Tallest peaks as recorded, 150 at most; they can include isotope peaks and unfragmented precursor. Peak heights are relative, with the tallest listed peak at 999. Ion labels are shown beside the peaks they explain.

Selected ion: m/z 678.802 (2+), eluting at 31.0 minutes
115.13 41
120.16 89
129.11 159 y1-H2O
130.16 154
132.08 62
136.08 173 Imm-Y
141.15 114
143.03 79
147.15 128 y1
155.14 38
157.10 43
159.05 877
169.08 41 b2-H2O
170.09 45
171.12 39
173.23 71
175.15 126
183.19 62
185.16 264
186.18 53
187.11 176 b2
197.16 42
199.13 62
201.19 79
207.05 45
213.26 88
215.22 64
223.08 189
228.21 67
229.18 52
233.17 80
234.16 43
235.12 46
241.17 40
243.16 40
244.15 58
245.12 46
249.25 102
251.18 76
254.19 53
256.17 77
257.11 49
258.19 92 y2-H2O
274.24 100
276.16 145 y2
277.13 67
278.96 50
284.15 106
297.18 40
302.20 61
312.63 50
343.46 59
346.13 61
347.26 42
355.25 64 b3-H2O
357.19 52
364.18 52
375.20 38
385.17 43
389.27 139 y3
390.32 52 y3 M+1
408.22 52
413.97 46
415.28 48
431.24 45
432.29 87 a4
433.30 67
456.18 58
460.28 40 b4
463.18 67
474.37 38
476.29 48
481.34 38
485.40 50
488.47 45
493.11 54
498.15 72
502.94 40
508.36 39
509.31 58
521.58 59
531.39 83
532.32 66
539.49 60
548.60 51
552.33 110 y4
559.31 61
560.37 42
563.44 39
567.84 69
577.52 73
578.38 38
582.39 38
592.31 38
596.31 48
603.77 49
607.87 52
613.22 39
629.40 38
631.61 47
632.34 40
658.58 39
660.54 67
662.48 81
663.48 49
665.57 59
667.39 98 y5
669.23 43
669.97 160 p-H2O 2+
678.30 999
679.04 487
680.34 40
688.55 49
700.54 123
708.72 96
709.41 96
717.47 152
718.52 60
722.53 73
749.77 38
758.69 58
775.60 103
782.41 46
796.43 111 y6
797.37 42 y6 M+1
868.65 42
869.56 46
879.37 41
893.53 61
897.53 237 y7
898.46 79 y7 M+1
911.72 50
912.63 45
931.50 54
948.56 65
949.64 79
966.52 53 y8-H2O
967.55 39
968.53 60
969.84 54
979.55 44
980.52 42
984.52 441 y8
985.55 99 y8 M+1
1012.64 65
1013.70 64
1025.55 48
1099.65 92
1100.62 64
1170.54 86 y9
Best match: ADWSTEDYIEK
Conf.: 99%
Mods: none | Matched intensity: 22% | Backbone bonds with an ion: 9 of 10 | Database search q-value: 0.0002 | Precursor neutral mass: 1355.589 Da | Residues whose order the peaks leave open: A1-D2

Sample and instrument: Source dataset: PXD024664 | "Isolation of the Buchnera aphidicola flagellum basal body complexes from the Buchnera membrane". Biological source: Buchnera aphidicola str. APS (Acyrthosiphon pisum). Conditions of this sample: strain: APS (symbiont of Acyrthosiphon pisum); material: Buchnera cells isolated from pea aphids; host: Acyrthosiphon pisum line LSR1, 4th instar. Peptides were produced with trypsin as the protease. The data come from Orbitrap Fusion. MS2 resolution: low (0.5 m/z tolerance).